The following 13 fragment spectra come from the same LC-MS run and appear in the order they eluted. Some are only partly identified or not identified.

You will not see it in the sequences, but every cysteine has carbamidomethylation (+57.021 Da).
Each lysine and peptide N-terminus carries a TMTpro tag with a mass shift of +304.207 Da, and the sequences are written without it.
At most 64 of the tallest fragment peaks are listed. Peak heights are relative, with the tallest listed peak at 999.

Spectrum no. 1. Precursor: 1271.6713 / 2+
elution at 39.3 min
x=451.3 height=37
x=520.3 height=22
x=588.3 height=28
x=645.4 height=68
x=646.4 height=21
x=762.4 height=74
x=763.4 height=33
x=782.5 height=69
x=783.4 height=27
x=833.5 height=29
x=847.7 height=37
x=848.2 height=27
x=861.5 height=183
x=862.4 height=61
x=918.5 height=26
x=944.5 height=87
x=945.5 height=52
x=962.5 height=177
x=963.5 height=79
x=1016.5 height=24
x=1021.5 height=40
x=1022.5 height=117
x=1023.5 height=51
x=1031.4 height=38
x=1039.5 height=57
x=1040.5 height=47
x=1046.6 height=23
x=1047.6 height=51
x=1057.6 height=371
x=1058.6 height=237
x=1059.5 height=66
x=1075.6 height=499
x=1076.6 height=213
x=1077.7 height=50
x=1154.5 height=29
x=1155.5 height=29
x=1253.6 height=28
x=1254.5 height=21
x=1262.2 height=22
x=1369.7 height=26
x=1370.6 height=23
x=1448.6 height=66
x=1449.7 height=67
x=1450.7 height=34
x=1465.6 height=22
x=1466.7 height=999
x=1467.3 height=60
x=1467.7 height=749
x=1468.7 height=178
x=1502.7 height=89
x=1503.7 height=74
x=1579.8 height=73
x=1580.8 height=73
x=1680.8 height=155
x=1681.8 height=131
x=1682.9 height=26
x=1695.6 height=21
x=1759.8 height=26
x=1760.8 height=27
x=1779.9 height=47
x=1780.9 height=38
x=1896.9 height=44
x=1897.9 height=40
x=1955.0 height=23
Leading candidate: SQNQVTIPSQDQEHGHK as its M+1 isotope
Est. probability: 90%
Other contenders: none found
Cleavages seen: 11 of 16
Neutral mass: 2541.328 Da (M+1 peak)
Annotated peaks: 1466.7 y10 | 1075.6 b7 | 1057.6 b7-H2O | 1076.6 b7 13C | 861.5 b5 | 962.5 b6 | 1680.8 y12 | 1681.8 y12 13C | 1022.5 y6-NH3 | 1502.7 b11 | 944.5 b6-H2O | 963.5 b6 13C | 1503.7 b11 13C | 762.4 b4 | 1580.8 y11 13C | 1579.8 y11 | 782.5 y4 | 645.4 y3 | 1449.7 y10-NH3 | 1448.6 y10-H2O | 862.4 b5 13C | 1039.5 y6 | 1047.6 a7 | 1023.5 y6-NH3 13C | 1040.5 y6 13C | 1779.9 y13 | 1896.9 b14 | 1897.9 b14 13C | 1021.5 y6-H2O | 1780.9 y13 13C | 451.3 y1 | 1450.7 y10-NH3 13C | 763.4 b4 13C | 1154.5 y7 | 833.5 a5 | 588.3 y2 | 1760.8 b13 13C | 783.4 y4 13C | 1759.8 b13 | 520.3 b2 | 1262.2 precursor-H2O²⁺ | 646.4 y3 13C

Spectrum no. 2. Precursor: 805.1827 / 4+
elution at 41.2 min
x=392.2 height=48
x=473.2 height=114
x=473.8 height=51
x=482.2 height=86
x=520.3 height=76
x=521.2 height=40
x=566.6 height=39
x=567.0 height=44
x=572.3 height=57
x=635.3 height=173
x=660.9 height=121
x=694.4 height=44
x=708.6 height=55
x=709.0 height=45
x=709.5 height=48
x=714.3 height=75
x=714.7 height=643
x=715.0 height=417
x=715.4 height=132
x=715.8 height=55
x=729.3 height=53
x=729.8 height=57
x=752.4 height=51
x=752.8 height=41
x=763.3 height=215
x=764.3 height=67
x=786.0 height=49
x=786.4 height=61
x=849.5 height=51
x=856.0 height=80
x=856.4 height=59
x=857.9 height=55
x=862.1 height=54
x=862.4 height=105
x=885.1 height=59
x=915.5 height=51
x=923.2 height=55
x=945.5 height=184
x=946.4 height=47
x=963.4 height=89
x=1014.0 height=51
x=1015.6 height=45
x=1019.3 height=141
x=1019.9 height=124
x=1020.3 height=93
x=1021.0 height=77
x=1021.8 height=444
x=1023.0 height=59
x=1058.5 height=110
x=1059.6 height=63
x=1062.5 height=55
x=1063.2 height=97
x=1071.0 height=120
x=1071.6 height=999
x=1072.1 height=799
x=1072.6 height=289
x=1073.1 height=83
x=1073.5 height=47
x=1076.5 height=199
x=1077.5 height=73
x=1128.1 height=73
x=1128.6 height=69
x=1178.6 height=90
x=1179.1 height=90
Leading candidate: SQN[+0.9840]QVTIPSQDQEHGHKENK
Est. probability: 60%
Other contenders: SQ[+0.9840]NQVTIPSQDQEHGHKENK - 30%; SQNQ[+0.9840]VTIPSQDQEHGHKENK - 5%
Same sequence; the site is what is uncertain.
Neutral mass: 3216.702 Da
Annotated peaks for the leading candidate: 1071.6 y13²⁺ | 714.7 y13³⁺ | 763.3 b4 | 1076.5 b7 | 945.5 b6-H2O | 635.3 b3 | 660.9 y6²⁺ | 1058.5 b7-H2O | 862.4 b5 | 1178.6 y15²⁺ | 963.4 b6 | 482.2 b6²⁺ | 520.3 b2 | 1128.1 y14²⁺ | 1077.5 b7 13C | 764.3 b4 13C | 857.9 y9²⁺ | 729.3 y7²⁺ | 915.5 y10²⁺ | 392.2 b1 | 694.4 y3

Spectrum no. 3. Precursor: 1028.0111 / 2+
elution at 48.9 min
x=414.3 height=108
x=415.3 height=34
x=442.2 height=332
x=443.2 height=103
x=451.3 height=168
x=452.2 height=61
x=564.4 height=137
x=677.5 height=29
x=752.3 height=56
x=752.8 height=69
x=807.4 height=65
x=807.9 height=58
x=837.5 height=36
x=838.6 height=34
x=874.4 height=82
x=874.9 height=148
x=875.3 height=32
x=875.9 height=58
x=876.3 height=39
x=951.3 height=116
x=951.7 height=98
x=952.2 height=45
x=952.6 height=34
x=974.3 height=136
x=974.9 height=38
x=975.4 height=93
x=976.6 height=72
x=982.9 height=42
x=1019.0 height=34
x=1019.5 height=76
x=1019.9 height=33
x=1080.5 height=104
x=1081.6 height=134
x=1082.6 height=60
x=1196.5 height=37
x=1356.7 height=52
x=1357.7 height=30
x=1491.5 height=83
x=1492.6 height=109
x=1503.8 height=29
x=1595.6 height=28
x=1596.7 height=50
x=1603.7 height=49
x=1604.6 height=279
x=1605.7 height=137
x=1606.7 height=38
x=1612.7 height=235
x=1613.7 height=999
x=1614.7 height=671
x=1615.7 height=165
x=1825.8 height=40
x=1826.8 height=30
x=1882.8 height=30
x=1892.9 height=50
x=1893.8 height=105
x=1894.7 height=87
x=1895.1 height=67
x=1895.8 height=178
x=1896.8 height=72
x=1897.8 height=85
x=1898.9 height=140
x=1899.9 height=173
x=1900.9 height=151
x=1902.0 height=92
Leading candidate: HPCCDEN[+0.9840]CILK
Est. probability: 75%
Other contenders: HPCCDENCILK as its M+1 isotope - 10%
Deamidation and a 13C precursor both add about 1 Da.
Source protein: Uncharacterized protein (LOC709999, A0A1D5R6E7)
Taxon: Macaca mulatta
Neutral mass: 2054.008 Da
Annotated peaks for the leading candidate: 1613.7 y10 | 1614.7 y10 13C | 442.2 b1 | 1604.6 b10 | 451.3 y1 | 1605.7 b10 13C | 564.4 y2 | 974.3 b5 | 1081.6 y6 | 414.3 a1 | 443.2 b1 13C | 1491.5 b9 | 807.4 y10²⁺ | 452.2 y1 13C | 1082.6 y6 13C | 1356.7 y8 | 1596.7 y10-NH3 | 1196.5 y7 | 837.5 y4 | 1019.0 precursor-H2O²⁺ | 1357.7 y8 13C | 677.5 y3

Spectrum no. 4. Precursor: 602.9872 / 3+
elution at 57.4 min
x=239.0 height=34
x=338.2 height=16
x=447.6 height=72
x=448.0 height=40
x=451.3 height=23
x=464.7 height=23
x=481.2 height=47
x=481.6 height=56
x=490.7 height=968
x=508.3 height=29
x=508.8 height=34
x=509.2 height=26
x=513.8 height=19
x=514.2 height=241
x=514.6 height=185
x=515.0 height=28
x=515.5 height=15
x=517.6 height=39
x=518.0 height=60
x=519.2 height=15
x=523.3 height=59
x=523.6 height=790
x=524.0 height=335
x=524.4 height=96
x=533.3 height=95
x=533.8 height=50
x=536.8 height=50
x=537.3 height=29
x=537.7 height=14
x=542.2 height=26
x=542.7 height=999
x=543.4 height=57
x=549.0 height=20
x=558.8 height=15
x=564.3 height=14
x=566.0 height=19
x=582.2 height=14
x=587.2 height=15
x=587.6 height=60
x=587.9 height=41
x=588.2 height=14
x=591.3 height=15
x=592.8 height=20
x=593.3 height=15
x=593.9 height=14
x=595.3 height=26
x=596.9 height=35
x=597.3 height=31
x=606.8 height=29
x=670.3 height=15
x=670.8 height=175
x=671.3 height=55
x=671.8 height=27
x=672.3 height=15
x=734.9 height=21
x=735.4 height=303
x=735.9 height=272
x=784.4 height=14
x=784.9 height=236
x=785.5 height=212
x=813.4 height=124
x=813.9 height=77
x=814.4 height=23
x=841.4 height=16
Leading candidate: QLRPEHFQEVGY
Est. probability: 85%
Other contenders: none found
Cleavages seen: 6 of 11
Source protein: Extracellular matrix protein 1 (ECM1, A0A5K1UPK1)
Taxon: Macaca mulatta
Neutral mass: 1805.940 Da
Termini: one end was not made by the enzyme
Annotated peaks: 542.7 b11³⁺ | 490.7 b9³⁺ | 523.6 b10³⁺ | 735.4 b9²⁺ | 784.9 b10²⁺ | 670.8 b8²⁺ | 813.4 b11²⁺ | 533.3 b6²⁺ | 239.0 y2 | 606.8 b7²⁺ | 595.3 y5

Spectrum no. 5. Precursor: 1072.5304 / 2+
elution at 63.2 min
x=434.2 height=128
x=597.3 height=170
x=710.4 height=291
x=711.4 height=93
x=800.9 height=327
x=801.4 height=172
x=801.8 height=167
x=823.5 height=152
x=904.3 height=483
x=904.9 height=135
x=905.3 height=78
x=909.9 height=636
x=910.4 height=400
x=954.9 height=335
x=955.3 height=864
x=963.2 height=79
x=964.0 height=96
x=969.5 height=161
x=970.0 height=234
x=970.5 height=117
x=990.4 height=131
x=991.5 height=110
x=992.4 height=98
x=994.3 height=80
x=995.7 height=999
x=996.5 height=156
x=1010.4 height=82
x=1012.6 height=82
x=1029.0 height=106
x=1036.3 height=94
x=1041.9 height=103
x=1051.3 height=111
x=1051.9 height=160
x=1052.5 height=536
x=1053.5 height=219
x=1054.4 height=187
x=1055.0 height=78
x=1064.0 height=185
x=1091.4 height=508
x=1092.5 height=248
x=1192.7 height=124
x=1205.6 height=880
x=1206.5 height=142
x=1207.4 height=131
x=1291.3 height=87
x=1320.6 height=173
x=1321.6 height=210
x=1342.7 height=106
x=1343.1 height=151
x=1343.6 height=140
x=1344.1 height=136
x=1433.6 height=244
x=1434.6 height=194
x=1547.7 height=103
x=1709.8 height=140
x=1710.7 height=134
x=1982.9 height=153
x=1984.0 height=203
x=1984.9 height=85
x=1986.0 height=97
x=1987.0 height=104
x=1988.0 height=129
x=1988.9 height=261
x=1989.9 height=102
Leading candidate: EYILNDTGCHYVGAAR as its M+1 isotope
Est. probability: 90%
Other contenders: none found
Cleavages seen: 7 of 15
Neutral mass: 2143.046 Da (M+1 peak)
Annotated peaks: 1052.5 b6 | 1091.4 y10 | 710.4 b3 | 1092.5 y10 13C | 1433.6 y13 | 1053.5 b6 13C | 1434.6 y13 13C | 1320.6 y12 | 597.3 b2 | 823.5 b4 | 1206.5 y11 | 1709.8 y15 | 1710.7 y15 13C | 1207.4 y11 13C | 990.4 y9 | 434.2 b1 | 1342.7 a9 | 711.4 b3 13C

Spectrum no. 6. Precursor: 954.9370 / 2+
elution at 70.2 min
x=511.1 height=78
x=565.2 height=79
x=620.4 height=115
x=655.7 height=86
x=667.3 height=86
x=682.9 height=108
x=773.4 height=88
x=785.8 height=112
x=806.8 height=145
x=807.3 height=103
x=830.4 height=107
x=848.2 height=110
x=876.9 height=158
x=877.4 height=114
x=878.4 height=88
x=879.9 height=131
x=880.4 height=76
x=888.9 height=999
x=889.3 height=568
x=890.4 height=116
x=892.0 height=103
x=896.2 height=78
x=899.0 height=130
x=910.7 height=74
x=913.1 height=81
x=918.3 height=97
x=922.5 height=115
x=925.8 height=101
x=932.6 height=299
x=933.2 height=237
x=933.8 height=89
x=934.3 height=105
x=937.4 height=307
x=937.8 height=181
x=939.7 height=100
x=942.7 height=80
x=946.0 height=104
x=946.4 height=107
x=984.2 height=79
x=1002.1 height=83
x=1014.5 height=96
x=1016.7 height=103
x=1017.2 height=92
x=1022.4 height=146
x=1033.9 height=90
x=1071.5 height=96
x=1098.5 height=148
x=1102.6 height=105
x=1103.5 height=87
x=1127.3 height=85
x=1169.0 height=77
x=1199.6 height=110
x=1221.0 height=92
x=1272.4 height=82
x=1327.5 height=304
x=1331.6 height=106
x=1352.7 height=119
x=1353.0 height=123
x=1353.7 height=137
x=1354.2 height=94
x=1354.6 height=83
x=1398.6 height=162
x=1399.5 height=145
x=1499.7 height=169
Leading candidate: WESNYNTQATNYN
Est. probability: 90%
Other contenders: none found
Cleavages seen: 7 of 12
Source protein: Lysozyme C (LYZ, P30201)
Taxon: Macaca mulatta
Neutral mass: 1907.859 Da
Termini: one end was not made by the enzyme
Annotated peaks: 1327.5 b8 | 1499.7 b10 | 1398.6 b9 | 1098.5 b6 | 1399.5 b9 13C | 620.4 b2 | 1199.6 b7 | 946.0 precursor-H2O²⁺ | 1272.4 y11-NH3 | 984.2 b5 | 565.2 y5-NH3 | 511.1 y4

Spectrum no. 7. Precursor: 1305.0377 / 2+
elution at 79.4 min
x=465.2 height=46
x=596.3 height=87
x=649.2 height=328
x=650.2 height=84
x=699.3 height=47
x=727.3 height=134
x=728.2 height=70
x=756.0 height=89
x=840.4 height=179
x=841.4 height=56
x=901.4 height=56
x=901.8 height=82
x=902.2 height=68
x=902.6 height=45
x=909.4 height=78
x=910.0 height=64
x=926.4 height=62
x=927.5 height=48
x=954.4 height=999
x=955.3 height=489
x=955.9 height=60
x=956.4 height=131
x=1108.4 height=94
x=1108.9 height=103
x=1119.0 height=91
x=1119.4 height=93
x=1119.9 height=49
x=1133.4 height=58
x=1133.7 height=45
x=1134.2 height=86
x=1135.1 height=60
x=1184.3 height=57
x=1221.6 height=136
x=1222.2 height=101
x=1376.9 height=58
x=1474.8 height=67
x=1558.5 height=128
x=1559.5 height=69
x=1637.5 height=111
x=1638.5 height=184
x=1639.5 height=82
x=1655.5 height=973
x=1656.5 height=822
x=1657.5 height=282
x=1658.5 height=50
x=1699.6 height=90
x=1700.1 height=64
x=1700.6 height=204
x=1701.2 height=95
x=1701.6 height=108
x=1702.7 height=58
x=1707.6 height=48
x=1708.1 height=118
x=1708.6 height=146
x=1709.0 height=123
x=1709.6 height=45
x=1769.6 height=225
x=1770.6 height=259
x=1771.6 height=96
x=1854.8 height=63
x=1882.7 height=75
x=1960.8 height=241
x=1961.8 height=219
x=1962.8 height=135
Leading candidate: CMMLNPPNYCEMDGQCER
Est. probability: 90%
Other contenders: none found
Cleavages seen: 8 of 17
Source protein: WAP four-disulfide core domain protein 5 (SLPI, A0A5F7ZQ54)
Taxon: Macaca mulatta
Neutral mass: 2608.061 Da
Termini: one end was not made by the enzyme
Annotated peaks: 954.4 b5 | 1655.5 y13 | 1656.5 y13 13C | 955.3 b5 13C | 649.2 y5 | 1770.6 y14 13C | 1960.8 b13 | 1769.6 y14 | 1961.8 b13 13C | 1638.5 y13-NH3 | 840.4 b4 | 727.3 b3 | 1558.5 y12 | 1637.5 y13-H2O | 596.3 b2 | 650.2 y5 13C | 1639.5 y13-NH3 13C | 1882.7 y15 | 728.2 b3 13C | 1559.5 y12 13C | 926.4 a5 | 1184.3 y9 | 841.4 b4 13C | 699.3 a3 | 465.2 b1

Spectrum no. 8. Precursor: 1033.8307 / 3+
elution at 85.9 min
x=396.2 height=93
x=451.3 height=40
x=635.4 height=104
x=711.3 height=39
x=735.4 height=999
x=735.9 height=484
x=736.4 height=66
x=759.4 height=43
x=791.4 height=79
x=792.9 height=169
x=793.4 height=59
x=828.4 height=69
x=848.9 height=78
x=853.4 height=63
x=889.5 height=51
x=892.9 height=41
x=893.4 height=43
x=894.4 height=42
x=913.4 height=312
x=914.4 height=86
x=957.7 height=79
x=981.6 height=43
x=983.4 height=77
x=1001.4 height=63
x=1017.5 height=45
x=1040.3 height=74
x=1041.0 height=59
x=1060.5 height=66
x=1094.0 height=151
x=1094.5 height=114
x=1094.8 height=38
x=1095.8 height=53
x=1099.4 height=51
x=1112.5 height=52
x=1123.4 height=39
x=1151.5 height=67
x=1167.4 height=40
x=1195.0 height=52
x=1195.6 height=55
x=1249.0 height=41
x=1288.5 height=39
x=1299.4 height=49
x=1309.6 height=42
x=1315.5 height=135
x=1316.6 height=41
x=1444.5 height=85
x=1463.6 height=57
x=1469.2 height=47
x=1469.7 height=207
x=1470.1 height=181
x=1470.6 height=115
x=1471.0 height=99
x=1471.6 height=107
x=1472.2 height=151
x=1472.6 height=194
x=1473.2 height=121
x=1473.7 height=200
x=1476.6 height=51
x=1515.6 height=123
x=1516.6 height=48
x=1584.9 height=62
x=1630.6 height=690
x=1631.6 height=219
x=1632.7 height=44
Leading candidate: GYWSDWSEEAN[+0.9840]GITYEDRPSK
Est. probability: 98%
Other contenders: none found
Cleavages seen: 12 of 20
Neutral mass: 3098.470 Da
Annotated peaks: 735.4 y10²⁺ | 1630.6 b11 | 913.4 b5 | 1631.6 b11 13C | 1469.7 y10 | 792.9 y11²⁺ | 1094.0 y16²⁺ | 1315.5 b8 | 1515.6 b10 | 635.4 y3 | 396.2 y4²⁺ | 914.4 b5 13C | 1444.5 b9 | 791.4 y4 | 957.7 y14²⁺ | 828.4 y12²⁺ | 1151.5 y17²⁺ | 1001.4 y15²⁺ | 1584.9 y11 | 1195.0 y18²⁺ | 1099.4 b6 | 889.5 y5-NH3 | 1516.6 b10 13C | 1017.5 y6-H2O | 893.4 y13²⁺ | 1316.6 b8 13C | 451.3 y1 | 711.3 b3

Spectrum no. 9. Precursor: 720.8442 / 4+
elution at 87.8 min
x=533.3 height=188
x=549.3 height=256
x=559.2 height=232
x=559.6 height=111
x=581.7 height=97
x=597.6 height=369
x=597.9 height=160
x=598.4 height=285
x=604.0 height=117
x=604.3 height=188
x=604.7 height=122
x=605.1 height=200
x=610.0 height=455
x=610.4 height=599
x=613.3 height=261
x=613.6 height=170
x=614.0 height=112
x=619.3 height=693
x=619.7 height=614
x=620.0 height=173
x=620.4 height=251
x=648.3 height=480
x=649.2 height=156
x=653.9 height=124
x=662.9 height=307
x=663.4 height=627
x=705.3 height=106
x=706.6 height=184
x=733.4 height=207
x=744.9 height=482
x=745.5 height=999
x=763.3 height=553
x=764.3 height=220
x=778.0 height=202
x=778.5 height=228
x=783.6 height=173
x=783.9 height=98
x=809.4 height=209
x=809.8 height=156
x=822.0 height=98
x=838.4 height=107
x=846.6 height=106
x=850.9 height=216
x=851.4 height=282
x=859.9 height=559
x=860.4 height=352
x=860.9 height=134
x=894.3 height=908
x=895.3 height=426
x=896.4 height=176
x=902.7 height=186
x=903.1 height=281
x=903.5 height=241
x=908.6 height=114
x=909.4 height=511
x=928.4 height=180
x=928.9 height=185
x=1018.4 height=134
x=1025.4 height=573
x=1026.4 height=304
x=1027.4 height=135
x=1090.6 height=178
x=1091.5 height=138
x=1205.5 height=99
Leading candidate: IDSLLEN[+0.9840]DRQQTHMMDVMQDR
Est. probability: 70%
Other contenders: IDSLLENDRQQ[+0.9840]THMMDVMQDR - 15%; IDSLLENDRQ[+0.9840]QTHMMDVMQDR - 10%
Same sequence; the site is what is uncertain.
Source protein: Clusterin (CLU, A0A5F7ZJ02)
Taxon: Macaca mulatta
Neutral mass: 2879.348 Da
Annotated peaks for the leading candidate: 745.5 b10²⁺ | 894.3 y7 | 619.3 b13³⁺ | 1025.4 y8 | 859.9 b12²⁺ | 763.3 y6 | 648.3 y5 | 895.3 y7 13C | 597.6 y14³⁺ | 662.9 b14³⁺ | 1026.4 y8 13C | 549.3 y4 | 764.3 y6 13C | 809.4 b11²⁺ | 733.4 b4 | 533.3 b2 | 928.4 b13²⁺ | 1090.6 b7 | 649.2 y5 13C | 1091.5 b7 13C | 1018.4 y16²⁺ | 838.4 y13²⁺ | 846.6 b5 | 1205.5 b8 | 581.7 y9²⁺

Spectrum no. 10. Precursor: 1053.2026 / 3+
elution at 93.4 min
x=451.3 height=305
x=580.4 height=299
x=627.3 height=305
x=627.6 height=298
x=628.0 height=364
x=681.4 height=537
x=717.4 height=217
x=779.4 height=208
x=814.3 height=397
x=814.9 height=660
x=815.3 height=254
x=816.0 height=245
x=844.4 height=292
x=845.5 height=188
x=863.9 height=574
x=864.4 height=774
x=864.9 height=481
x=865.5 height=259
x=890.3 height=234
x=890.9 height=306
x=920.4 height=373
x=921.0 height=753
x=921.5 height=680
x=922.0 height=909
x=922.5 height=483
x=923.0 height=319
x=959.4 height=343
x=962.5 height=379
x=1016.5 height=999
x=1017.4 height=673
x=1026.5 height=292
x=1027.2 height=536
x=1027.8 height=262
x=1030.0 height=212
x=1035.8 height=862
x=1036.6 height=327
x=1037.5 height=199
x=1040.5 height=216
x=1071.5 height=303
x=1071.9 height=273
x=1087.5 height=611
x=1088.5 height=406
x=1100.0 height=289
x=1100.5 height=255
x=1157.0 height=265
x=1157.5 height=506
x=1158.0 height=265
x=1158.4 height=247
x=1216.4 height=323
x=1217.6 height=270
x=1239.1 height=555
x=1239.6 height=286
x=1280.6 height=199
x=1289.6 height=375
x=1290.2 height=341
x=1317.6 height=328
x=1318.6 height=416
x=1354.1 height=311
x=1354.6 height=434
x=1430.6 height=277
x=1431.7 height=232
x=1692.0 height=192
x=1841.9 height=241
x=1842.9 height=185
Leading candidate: HTGIVTSYDYDAVLTEAGDYTEK as its M+1 isotope
Est. probability: 99%
Other contenders: none found
Cleavages seen: 12 of 22
Neutral mass: 3156.586 Da (M+1 peak)
Annotated peaks: 1016.5 y6 | 1035.8 b16²⁺ | 864.4 b13²⁺ | 921.0 b14²⁺ | 1017.4 y6 13C | 814.9 b12²⁺ | 1087.5 y7 | 1239.1 b20²⁺ | 681.4 y3 | 1157.5 b19²⁺ | 1088.5 y7 13C | 959.4 y5 | 1317.6 y9 | 1216.4 y8 | 1354.1 b22²⁺ | 451.3 y1 | 1071.5 b17²⁺ | 580.4 y2 | 1026.5 b16-H2O²⁺ | 844.4 y4 | 1100.0 b18²⁺ | 1430.6 y10 | 1217.6 y8 13C | 1431.7 y10 13C | 779.4 b11²⁺ | 845.5 y4 13C

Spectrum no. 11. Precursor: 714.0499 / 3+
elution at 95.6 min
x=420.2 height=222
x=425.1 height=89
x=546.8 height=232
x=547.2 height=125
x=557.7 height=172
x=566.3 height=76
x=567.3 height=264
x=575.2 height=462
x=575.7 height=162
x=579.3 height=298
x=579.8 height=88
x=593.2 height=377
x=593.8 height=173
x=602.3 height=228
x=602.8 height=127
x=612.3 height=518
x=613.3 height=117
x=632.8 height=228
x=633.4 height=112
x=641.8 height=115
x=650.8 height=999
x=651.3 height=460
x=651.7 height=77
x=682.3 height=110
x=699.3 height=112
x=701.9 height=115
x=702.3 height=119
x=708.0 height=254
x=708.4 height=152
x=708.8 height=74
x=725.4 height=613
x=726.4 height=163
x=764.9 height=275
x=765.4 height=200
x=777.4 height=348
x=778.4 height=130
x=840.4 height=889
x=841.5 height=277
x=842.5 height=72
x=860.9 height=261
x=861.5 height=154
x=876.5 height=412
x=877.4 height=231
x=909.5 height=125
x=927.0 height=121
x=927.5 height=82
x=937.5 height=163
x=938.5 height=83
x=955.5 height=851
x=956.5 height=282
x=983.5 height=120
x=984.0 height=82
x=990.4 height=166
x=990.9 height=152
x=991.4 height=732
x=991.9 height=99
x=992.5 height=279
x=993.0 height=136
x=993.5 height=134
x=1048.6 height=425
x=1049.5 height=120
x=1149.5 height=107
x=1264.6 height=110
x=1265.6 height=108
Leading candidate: DFPLVDGHN[+0.9840]DLPQVLR
Est. probability: 98%
Other contenders: none found
Cleavages seen: 12 of 15
Neutral mass: 2139.128 Da
Annotated peaks: 650.8 b9²⁺ | 840.4 y7 | 955.5 y8 | 991.4 b6 | 725.4 y6 | 612.3 y5 | 575.2 y10²⁺ | 1048.6 b7 | 876.5 b5 | 593.2 b8²⁺ | 777.4 b4 | 956.5 y8 13C | 841.5 y7 13C | 764.9 b11²⁺ | 567.3 b2 | 860.9 y15²⁺ | 546.8 y9²⁺ | 632.8 y11²⁺ | 420.2 b1 | 937.5 y8-H2O | 726.4 y6 13C | 778.4 b4 13C | 927.0 b14²⁺ | 1049.5 b7 13C | 983.5 b15²⁺ | 613.3 y5 13C | 641.8 b9-H2O²⁺ | 699.3 b10-H2O²⁺ | 682.3 y12²⁺ | 1264.6 y11 | 1265.6 y11 13C | 1149.5 y10 | 938.5 y8-H2O 13C | 566.3 y10-H2O²⁺ | 708.8 b10²⁺

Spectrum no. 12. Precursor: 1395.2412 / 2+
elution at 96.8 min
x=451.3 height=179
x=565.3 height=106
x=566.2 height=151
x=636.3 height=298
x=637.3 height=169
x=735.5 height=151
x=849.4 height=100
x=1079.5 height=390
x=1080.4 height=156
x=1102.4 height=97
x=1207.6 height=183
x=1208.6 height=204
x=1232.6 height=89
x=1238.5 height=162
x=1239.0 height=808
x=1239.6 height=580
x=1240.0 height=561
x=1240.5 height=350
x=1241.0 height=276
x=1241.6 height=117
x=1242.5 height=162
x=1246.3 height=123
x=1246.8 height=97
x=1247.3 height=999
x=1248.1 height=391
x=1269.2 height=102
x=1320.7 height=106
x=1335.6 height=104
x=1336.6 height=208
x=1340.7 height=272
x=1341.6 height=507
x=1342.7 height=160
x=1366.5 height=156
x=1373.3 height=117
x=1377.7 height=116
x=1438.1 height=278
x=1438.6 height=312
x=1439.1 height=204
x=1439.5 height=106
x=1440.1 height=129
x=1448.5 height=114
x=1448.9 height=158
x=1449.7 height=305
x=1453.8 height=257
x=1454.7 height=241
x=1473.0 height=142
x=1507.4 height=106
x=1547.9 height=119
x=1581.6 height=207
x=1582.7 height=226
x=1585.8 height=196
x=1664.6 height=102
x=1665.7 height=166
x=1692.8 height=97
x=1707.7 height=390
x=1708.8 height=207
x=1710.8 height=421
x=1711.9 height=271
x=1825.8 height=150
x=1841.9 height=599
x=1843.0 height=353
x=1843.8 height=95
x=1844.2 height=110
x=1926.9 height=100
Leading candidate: TQGGSQTN[+0.9840]YVLQTEELVANK
Est. probability: 95%
Other contenders: none found
Cleavages seen: 10 of 19
Neutral mass: 2788.468 Da
Annotated peaks: 1341.6 b10 | 1710.8 y12 | 1079.5 b8 | 636.3 y3 | 1711.9 y12 13C | 1454.7 b11 | 1582.7 b12 | 1207.6 y8 | 451.3 y1 | 1242.5 b9 | 1342.7 b10 13C | 1080.4 b8 13C | 735.5 y4 or b5 | 1825.8 y13 | 1547.9 y11 | 565.3 y2 | 1335.6 y9 | 1926.9 y14

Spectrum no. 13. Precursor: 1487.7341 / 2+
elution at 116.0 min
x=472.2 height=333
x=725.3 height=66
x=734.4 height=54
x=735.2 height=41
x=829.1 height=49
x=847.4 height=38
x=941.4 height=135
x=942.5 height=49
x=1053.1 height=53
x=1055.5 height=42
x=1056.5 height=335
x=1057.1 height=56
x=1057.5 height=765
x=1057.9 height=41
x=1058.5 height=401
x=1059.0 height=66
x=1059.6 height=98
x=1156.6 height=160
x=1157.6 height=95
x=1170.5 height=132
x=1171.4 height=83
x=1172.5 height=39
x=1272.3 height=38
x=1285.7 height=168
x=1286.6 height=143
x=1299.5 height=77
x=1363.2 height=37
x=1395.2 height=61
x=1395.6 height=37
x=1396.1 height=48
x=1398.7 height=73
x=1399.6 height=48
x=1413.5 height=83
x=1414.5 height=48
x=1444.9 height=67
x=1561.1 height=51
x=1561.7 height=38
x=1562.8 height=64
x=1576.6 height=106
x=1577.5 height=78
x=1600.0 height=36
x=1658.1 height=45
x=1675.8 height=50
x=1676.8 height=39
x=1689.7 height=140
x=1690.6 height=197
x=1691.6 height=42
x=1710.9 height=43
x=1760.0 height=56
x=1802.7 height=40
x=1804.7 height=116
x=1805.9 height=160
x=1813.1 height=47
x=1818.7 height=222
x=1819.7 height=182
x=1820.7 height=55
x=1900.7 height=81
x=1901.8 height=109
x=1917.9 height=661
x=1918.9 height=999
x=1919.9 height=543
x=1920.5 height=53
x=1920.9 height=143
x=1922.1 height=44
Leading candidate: QEYSEN[+0.9840]NENYIEVPLIFDPVTR
Est. probability: 75%
Other contenders: QEYSENN[+0.9840]ENYIEVPLIFDPVTR - 25%
Same sequence; the site is what is uncertain.
Neutral mass: 2973.454 Da
Annotated peaks for the leading candidate: 1918.9 y16 | 1057.5 y9 | 1917.9 b13 | 1919.9 y16 13C | 1056.5 b6 | 472.2 y4 | 1818.7 b12 | 1819.7 b12 13C | 1285.7 y11 | 1156.6 y10 | 1286.6 y11 13C | 1689.7 b11 | 941.4 b5 | 1170.5 b7 | 1804.7 y15 | 1901.8 y16-NH3 | 1576.6 b10 | 1157.6 y10 13C | 1413.5 b9 | 1171.4 b7 13C | 1900.7 b13-NH3 | 1577.5 b10 13C | 1299.5 b8 | 1398.7 y12 | 725.3 b3 | 734.4 y6 | 1675.8 y14 | 1399.6 y12 13C | 1414.5 b9 13C | 1676.8 y14 13C | 847.4 y7 | 1561.7 y13 | 1395.6 b9-H2O

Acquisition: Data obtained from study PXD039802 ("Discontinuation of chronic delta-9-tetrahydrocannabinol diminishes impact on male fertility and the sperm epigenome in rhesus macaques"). Origin (species): Macaca mulatta. Sample details: run type: fraction series; material: seminal fluid; mixed conditions: pre-THC, moderate THC, heavy THC and post-discontinuation samples plus pooled reference. The digestion used trypsin. Mass spectrometer used: Orbitrap Fusion. Low-resolution MS/MS; allow 0.5 m/z on fragment masses.